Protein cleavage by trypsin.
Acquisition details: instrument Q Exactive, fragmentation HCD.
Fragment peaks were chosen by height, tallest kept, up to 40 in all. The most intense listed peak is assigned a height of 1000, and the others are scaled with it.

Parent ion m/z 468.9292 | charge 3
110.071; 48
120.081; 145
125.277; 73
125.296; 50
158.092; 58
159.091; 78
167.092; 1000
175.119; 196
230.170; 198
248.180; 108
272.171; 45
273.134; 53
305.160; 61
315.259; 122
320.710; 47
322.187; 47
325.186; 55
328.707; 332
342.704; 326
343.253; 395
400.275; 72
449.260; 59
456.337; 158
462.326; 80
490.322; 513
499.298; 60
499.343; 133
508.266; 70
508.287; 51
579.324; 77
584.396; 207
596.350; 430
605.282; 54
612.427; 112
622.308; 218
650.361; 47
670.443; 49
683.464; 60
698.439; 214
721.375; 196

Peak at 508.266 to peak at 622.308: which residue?
Observed 114.042, residue mass 114.043, matched to asparagine (N).

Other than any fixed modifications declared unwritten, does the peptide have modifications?
Yes. To be listed: a TMT 6/10/11-plex tag on the N-terminus and carbamidomethylation on H3.

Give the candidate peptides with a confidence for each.
- (+229.16)-IFH(+57.02)VNWFR - 90%

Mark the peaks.
  490.322 b2
  343.253 b1
  342.704 b3²⁺
  622.308 y4
  230.170 intact tag
  175.119 y1
  721.375 y5
  120.081 imm(F)
  315.259 a1
  462.326 a2
  159.091 imm(W)
  508.266 y3
  305.160 y2-NH3
  449.260 b5²⁺
  158.092 y1-NH3
  605.282 y4-NH3
  110.071 imm(H)
  322.187 y2

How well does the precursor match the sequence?
Computed m/z 468.9295, giving -0.5 ppm error.

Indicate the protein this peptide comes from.
phosphoenolpyruvate carboxykinase (GTP) (A0A8C5AM35), residues 527 to 534; it is shared, with other genes numbering 4.

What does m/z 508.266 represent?
The identity of the m/z 508.266 peak is y3: the last 3 residues (WFR), charge 1+.